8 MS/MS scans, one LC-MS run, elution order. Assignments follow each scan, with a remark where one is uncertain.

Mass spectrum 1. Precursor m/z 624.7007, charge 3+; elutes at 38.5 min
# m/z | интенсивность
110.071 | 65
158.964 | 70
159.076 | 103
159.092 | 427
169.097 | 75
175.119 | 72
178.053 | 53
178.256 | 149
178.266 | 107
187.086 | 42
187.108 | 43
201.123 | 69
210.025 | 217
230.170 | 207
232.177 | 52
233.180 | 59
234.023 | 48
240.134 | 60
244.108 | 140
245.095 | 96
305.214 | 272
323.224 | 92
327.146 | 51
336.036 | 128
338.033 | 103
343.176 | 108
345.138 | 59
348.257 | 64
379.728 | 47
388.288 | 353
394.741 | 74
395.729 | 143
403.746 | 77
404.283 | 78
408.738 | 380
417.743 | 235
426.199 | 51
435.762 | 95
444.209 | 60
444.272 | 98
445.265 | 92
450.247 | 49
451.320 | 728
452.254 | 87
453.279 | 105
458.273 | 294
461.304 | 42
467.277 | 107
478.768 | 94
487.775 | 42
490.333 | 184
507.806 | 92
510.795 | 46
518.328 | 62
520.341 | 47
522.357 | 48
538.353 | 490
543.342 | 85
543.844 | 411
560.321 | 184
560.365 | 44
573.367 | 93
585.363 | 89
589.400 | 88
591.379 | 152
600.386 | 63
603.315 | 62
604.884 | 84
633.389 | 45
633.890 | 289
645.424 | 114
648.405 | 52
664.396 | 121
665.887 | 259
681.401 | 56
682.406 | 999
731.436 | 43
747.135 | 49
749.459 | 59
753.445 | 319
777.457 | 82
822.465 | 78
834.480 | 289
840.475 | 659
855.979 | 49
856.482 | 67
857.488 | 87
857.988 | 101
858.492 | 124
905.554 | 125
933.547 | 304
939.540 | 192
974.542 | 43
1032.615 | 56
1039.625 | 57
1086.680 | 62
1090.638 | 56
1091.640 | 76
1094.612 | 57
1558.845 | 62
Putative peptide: K(tmtpro)GTWGVVSAGSSK(tmtpro) [95%]
Error: +2.2 ppm; Share of listed intensity explained: 53%; Order taken from the database: K1-G2, G10-S11
Identified fragments: {"451.320": "y1 +K(tmtpro)", "538.353": "y2 +S", "682.406": "y4 +GS", "753.445": "y5 +A", "840.475": "y6 +S", "939.540": "y7 +V", "490.333": "b2 +K(tmtpro)G", "591.379": "b3 +T", "777.457": "b4 +W", "834.480": "b5 +G", "417.743": "b5++", "933.547": "b6 +V", "467.277": "b6++", "1032.615": "b7 +V", "520.341": "y2-H2O", "664.396": "y4-H2O", "822.465": "y6-H2O", "573.367": "b3-H2O", "408.738": "b5-H2O++", "458.273": "b6-H2O++", "507.806": "b7-H2O++", "749.459": "a4", "905.554": "a6", "159.076": "int. GT", "169.097": "int. VS-H2O", "187.108": "int. VS", "244.108": "int. WG", "343.176": "int. WGV", "159.092": "imm W", "305.214": "whole tag"}

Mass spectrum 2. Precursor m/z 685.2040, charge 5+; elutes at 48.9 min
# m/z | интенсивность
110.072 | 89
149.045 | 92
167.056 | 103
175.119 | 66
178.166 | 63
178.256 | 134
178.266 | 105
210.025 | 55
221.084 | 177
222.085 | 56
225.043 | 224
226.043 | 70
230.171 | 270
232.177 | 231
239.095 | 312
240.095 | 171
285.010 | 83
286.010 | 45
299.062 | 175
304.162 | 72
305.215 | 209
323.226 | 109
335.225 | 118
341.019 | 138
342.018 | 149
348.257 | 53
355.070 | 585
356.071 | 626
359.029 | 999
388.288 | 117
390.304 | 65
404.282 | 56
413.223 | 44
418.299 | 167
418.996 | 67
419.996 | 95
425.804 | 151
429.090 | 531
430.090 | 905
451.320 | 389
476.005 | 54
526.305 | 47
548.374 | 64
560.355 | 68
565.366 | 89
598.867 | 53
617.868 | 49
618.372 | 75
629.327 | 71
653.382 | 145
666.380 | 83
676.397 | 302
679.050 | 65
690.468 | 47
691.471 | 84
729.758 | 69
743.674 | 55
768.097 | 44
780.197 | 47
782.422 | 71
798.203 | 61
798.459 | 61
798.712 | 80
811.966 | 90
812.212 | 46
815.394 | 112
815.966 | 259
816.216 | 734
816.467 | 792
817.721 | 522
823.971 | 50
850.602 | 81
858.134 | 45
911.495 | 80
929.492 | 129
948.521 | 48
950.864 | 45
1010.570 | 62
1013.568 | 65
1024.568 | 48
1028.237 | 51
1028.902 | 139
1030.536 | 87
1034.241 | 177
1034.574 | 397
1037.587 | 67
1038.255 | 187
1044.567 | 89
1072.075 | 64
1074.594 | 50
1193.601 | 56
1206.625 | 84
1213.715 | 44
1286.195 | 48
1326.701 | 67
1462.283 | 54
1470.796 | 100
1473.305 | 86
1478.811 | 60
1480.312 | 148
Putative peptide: (tmtpro)-IK(tmtpro)PGDDEK(tmtpro)K(tmtpro)YTFESDK(tmtpro) as its M+1 isotope [90%]
Share of listed intensity explained: 13%; Order taken from the database: P3-D5, E7-K9, S14-D15
Identified fragments: {"451.320": "y1 +K(tmtpro)", "653.382": "y3 +SD", "782.422": "y4 +E", "929.492": "y5 +F", "1030.536": "y6 +T", "1193.601": "y7 +Y", "729.758": "y10+++ +EK(tmtpro)K(tmtpro)", "768.097": "y11+++ +D", "1286.195": "y14++ +PGD", "418.299": "b1 +(tmtpro)-I", "850.602": "b2 +K(tmtpro)", "425.804": "b2++", "560.355": "b5++ +PGD", "617.868": "b6++ +D", "390.304": "a1", "305.215": "whole tag", "618.372": "b6++ isotope"}

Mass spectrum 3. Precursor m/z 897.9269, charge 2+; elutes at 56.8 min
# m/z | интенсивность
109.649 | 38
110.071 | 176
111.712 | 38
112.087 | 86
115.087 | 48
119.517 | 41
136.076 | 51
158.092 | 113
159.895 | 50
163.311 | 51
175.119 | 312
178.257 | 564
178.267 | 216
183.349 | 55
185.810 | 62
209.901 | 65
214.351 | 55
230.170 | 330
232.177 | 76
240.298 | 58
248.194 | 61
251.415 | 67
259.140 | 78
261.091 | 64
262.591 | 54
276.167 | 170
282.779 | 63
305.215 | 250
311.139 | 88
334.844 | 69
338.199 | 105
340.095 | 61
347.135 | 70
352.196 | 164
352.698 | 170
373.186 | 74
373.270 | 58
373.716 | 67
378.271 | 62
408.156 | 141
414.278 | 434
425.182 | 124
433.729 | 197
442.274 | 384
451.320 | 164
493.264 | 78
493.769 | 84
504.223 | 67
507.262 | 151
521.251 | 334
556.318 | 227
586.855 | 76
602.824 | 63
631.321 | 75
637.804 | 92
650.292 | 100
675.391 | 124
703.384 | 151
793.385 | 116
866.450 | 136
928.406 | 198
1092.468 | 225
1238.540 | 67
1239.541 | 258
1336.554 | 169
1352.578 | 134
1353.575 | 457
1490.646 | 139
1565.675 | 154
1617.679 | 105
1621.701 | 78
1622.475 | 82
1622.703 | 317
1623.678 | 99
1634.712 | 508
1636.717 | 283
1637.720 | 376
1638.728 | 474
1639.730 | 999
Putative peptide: (tmtpro)-HNFYFMEMNTR as its M+1 isotope [99%]
Share of listed intensity explained: 38%; Order taken from the database: M8-N9
Identified fragments: {"175.119": "y1 +R", "276.167": "y2 +T", "521.251": "y4 +MN", "650.292": "y5 +E", "928.406": "y7 +FM", "1238.540": "y9 +FY", "1352.578": "y10 +N", "442.274": "b1 +(tmtpro)-H", "556.318": "b2 +N", "703.384": "b3 +F", "866.450": "b4 +Y", "507.262": "b5++ +F", "158.092": "y1-NH3", "259.140": "y2-NH3", "373.186": "y3-NH3", "504.223": "y4-NH3", "414.278": "a1", "675.391": "a3", "408.156": "int. FME", "425.182": "int. NFY", "110.071": "imm H", "112.087": "imm R-NH3", "136.076": "imm Y", "305.215": "whole tag", "1239.541": "y9 isotope", "1353.575": "y10 isotope"}

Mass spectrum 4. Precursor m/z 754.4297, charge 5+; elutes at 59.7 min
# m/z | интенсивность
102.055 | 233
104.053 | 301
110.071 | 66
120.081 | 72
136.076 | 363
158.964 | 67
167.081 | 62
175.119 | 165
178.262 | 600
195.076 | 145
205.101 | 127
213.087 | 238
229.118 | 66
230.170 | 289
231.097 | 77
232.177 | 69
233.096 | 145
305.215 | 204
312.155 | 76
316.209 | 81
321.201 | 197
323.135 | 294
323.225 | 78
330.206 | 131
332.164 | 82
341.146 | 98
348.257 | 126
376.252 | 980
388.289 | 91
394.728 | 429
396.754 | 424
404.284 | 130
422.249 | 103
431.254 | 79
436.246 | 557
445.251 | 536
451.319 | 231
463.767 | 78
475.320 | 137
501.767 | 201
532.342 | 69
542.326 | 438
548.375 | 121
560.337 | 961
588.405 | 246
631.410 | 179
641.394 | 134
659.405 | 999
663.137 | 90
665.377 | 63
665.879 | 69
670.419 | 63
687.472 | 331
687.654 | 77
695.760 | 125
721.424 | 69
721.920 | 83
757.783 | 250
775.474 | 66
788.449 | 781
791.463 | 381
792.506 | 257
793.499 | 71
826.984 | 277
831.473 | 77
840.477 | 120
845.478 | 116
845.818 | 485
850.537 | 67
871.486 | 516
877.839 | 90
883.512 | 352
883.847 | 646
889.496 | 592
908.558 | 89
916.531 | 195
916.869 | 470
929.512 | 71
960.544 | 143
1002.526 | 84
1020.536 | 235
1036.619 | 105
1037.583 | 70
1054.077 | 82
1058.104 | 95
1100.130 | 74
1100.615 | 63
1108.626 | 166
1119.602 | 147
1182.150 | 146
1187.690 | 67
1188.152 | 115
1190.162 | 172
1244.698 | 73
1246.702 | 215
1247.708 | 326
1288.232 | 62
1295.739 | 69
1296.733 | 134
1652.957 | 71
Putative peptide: (tmtpro)-APSVETMVLYTGEK(tmtpro)PSEK(tmtpro)DQGK(tmtpro)R as its M+1 isotope [99%]
Share of listed intensity explained: 60%; Order taken from the database: P2-S3, G12-E13, P15-E17, K18-D19, Q20-K22
Identified fragments: {"175.119": "y1 +R", "792.506": "y4 +QGK(tmtpro)", "396.754": "y4++", "670.419": "y6++ +K(tmtpro)D", "1652.957": "y9 +PSE", "826.984": "y9++", "695.760": "y10+++ +K(tmtpro)", "757.783": "y12+++ +GE", "791.463": "y13+++ +T", "845.818": "y14+++ +Y", "883.512": "y15+++ +L", "916.531": "y16+++ +V", "376.252": "b1 +(tmtpro)-A", "560.337": "b3 +PS", "659.405": "b4 +V", "788.449": "b5 +E", "889.496": "b6 +T", "1020.536": "b7 +M", "1119.602": "b8 +V", "775.474": "y4-NH3", "542.326": "b3-H2O", "641.394": "b4-H2O", "871.486": "b6-H2O", "1002.526": "b7-H2O", "348.257": "a1", "532.342": "a3", "631.410": "a4", "205.101": "int. TM-CO", "213.087": "int. ET-H2O", "229.118": "int. VE", "231.097": "int. ET", "233.096": "int. TM", "332.164": "int. TMV", "445.251": "int. TMVL", "102.055": "imm E", "104.053": "imm M", "136.076": "imm Y", "305.215": "whole tag", "883.847": "y15+++ isotope", "916.869": "y16+++ isotope"}

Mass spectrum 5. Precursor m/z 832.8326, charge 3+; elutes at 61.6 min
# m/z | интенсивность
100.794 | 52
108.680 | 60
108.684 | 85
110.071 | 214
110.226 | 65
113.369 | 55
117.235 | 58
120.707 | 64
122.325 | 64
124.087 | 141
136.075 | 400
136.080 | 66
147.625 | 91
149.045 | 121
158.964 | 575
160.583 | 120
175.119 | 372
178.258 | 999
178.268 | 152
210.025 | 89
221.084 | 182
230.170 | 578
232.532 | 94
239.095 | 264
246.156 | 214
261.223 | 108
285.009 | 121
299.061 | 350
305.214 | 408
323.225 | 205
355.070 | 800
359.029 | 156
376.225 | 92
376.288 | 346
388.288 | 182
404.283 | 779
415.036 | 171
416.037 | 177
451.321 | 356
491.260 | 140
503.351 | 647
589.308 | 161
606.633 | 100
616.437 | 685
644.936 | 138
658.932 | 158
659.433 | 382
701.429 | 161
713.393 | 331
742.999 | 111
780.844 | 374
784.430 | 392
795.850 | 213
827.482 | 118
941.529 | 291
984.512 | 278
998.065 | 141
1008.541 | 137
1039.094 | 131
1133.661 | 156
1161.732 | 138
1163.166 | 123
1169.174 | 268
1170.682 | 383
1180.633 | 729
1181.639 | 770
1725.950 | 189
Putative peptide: (tmtpro)-VVLPNGK(tmtpro)PVAQ(deam)APLQEAR [80%]
Identified fragments: {"175.119": "y1 +R", "246.156": "y2 +A", "713.393": "y6", "784.430": "y7 +A", "984.512": "y9 +AQ(deam)", "1180.633": "y11 +PV", "404.283": "b1 +(tmtpro)-V", "503.351": "b2 +V", "616.437": "b3 +L", "658.932": "b7++", "376.288": "a1", "701.429": "int. PNGK(tmtpro)", "305.214": "whole tag", "1181.639": "y11 isotope"}

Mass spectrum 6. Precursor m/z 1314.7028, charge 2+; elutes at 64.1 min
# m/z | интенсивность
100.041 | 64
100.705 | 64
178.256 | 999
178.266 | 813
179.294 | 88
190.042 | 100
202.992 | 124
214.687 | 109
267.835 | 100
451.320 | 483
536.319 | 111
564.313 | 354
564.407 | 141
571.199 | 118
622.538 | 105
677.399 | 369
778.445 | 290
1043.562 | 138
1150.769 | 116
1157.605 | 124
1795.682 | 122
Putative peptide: (tmtpro)-GAMITHQNIINDC(cam)SGFIK(tmtpro) as its M+1 isotope [90%]
Share of listed intensity explained: 41%; Order taken from the database: G1-M3, H6-Q7, I9-F16
Identified fragments: {"451.320": "y1 +K(tmtpro)", "564.407": "y2 +I", "564.313": "b3 +(tmtpro)-GAM", "677.399": "b4 +I", "778.445": "b5 +T", "1043.562": "b7 +HQ", "1157.605": "b8 +N", "536.319": "a3"}

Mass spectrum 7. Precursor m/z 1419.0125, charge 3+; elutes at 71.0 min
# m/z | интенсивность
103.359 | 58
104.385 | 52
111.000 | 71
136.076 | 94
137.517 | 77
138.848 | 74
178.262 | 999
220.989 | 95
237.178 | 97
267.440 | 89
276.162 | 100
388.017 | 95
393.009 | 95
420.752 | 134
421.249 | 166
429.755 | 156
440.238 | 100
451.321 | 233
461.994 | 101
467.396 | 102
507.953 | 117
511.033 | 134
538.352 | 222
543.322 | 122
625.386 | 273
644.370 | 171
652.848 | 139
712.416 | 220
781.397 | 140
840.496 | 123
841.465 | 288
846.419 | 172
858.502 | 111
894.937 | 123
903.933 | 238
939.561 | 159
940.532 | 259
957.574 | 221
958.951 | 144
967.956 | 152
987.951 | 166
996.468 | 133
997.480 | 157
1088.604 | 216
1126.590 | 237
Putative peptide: (tmtpro)-THTLTVMTDEQEDEGVYTC(cam)VATNEVGEVESSSK(tmtpro) as its M+1 isotope [80%]; alternatively (tmtpro)-THTLTVMTDEQEDEGVYTC(cam)VATN(deam)EVGEVESSSK(tmtpro) [20%]
Identified fragments, taking the likeliest candidate: {"451.321": "y1 +K(tmtpro)", "538.352": "y2 +S", "625.386": "y3 +S", "712.416": "y4 +S", "841.465": "y5 +E", "940.532": "y6 +V", "1126.590": "y8 +GE", "543.322": "b2 +(tmtpro)-TH", "644.370": "b3 +T", "858.502": "b5 +LT", "429.755": "b5++", "957.574": "b6 +V", "1088.604": "b7 +M", "652.848": "b9++ +TD", "781.397": "b11++ +EQ", "967.956": "b14++ +EDE", "996.468": "b15++ +G", "840.496": "b5-H2O", "420.752": "b5-H2O++", "939.561": "b6-H2O", "958.951": "b14-H2O++", "987.951": "b15-NH3++", "136.076": "imm Y"}

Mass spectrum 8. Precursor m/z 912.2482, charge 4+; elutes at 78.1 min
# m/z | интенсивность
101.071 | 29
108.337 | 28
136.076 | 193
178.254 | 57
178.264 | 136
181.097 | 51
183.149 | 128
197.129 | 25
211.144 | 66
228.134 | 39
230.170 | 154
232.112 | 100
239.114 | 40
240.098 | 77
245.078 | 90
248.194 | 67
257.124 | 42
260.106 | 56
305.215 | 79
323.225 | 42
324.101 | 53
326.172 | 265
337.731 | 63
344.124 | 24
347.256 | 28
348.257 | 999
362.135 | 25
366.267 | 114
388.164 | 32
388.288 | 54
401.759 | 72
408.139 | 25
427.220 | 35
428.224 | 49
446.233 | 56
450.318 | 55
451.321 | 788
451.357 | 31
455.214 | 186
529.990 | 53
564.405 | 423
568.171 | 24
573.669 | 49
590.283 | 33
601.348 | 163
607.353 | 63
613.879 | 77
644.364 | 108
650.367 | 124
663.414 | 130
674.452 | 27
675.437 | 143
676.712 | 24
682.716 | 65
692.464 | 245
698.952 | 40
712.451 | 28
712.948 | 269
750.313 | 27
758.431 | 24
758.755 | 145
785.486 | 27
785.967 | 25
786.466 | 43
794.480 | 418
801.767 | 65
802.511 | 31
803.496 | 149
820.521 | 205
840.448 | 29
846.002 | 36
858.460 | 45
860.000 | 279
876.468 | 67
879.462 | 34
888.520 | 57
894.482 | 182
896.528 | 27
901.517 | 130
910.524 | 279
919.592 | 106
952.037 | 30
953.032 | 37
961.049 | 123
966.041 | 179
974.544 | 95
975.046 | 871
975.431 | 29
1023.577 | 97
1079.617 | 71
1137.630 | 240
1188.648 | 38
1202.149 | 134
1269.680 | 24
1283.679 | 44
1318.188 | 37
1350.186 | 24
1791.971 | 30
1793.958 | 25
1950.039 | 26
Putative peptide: (tmtpro)-K(tmtpro)RGFEVVYMTEPIDEYC(cam)VQQLK(tmtpro) as its M+1 isotope [99%]
Share of listed intensity explained: 66%; Order taken from the database: K1-E5, I13-D14
Identified fragments: {"451.321": "y1 +K(tmtpro)", "564.405": "y2 +L", "692.464": "y3 +Q", "820.521": "y4 +Q", "919.592": "y5 +V", "1079.617": "y6 +C(cam)", "613.879": "b5++", "663.414": "b6++ +V", "712.948": "b7++ +V", "794.480": "b8++ +Y", "529.990": "b8+++", "860.000": "b9++ +M", "573.669": "b9+++", "910.524": "b10++ +T", "607.353": "b10+++", "975.046": "b11++ +E", "650.367": "b11+++", "1023.577": "b12++ +P", "682.716": "b12+++", "1137.630": "b14++ +ID", "758.755": "b14+++", "1202.149": "b15++ +E", "801.767": "b15+++", "1283.679": "b16++ +Y", "674.452": "y3-H2O", "675.437": "y3-NH3", "802.511": "y4-H2O", "803.496": "y4-NH3", "785.967": "b8-NH3++", "901.517": "b10-H2O++", "966.041": "b11-H2O++", "183.149": "int. PI-CO", "211.144": "int. PI", "228.134": "int. VQ", "232.112": "int. C(cam)V-CO", "245.078": "int. DE", "257.124": "int. QQ", "260.106": "int. C(cam)V", "324.101": "int. YC(cam)", "326.172": "int. PID", "388.164": "int. C(cam)VQ", "408.139": "int. DEY", "455.214": "int. EPID", "568.171": "int. DEYC(cam)", "101.071": "imm Q", "136.076": "imm Y", "305.215": "whole tag", "786.466": "b8-NH3++ isotope"}

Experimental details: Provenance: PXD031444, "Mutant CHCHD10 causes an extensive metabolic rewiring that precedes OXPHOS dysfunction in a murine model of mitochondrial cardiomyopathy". Source organism: Mus musculus. The peptides come from proteins digested with trypsin. How were the spectra acquired? On Orbitrap Fusion Lumos, using HCD.